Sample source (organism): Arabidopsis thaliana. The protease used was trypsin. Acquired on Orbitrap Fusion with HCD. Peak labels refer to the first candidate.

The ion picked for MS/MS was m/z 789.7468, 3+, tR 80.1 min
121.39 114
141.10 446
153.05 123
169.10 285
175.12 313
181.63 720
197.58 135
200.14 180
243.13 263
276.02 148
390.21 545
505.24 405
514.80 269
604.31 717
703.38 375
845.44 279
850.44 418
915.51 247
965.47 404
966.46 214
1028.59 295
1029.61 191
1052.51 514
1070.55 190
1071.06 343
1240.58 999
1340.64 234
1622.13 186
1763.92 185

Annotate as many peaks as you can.
  175.12 y(1) +R
  390.21 y(3) +QS
  505.24 y(4) +D
  604.31 y(5) +V
  703.38 y(6) +V
  850.44 y(7) +F
  965.47 y(8) +D
  1052.51 y(9) +S
  1240.58 y(11) +ST
  169.10 b(2) +AP
  915.51 b(9)
  1028.59 b(10) +I
  514.80 b(10) 2+
  1763.92 b(17)
  141.10 a(2)

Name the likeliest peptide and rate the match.
APPNPKPVNIVSTSDFVVDQSR
Reliability: 0.99

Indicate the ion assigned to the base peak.
You are looking at y(11) at m/z 1240.58, which corresponds to the last 11 residues (STSDFVVDQSR), charge 1+.

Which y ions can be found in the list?
y1, y3, y4, y5, y6, y7, y8, y9 and y11.

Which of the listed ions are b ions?
b2, b9, b10 and b17.